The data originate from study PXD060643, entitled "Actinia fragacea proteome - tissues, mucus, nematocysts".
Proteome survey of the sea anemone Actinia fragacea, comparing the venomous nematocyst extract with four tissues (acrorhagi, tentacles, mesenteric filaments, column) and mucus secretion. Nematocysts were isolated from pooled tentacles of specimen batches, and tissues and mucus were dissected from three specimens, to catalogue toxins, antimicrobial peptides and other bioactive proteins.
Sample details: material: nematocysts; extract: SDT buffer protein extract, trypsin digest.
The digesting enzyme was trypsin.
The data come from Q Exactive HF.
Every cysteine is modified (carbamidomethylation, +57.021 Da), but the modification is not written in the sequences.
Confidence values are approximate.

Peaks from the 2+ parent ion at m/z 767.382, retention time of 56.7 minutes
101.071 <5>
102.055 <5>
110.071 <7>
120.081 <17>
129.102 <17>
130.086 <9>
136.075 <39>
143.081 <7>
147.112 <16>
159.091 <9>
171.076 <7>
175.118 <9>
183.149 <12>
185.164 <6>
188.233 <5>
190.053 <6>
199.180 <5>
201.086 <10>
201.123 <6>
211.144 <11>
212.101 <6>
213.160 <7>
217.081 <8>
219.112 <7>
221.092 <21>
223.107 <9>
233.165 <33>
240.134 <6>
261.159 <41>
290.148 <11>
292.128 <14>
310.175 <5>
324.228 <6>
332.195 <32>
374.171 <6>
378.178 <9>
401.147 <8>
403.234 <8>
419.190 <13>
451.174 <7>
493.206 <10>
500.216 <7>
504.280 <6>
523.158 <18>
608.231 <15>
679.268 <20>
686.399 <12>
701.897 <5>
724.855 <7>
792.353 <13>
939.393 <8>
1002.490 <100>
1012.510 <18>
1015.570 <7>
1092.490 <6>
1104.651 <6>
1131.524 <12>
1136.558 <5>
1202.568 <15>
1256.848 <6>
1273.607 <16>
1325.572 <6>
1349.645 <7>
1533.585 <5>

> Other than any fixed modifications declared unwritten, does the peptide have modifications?
No, none.

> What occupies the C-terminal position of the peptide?
Lysine, i.e. K.

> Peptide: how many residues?
Length: 14 residues.

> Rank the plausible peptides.
IFAAEPLLADDCAK - very strong

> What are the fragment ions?
102.055: Imm-E, 120.081: Imm-F, 129.102: y1-H2O, 130.086: y1-NH3, 143.081: internal-AA, 147.112: y1, 183.149: internal-PL-CO, 201.086: internal-AE, 201.123: y2-NH3, 211.144: internal-PL, 219.112: internal-FA, 233.165: a2, 261.159: b2, 290.148: internal-FAA, 324.228: internal-PLL, 332.195: b3, 378.178: y3, 403.234: b4, 419.190: internal-FAAE, 493.206: y4, 608.231: y5, 679.268: y6, 792.353: y7, 1002.490: y9, 1131.524: y10, 1202.568: y11, 1273.607: y12

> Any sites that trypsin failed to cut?
It has none.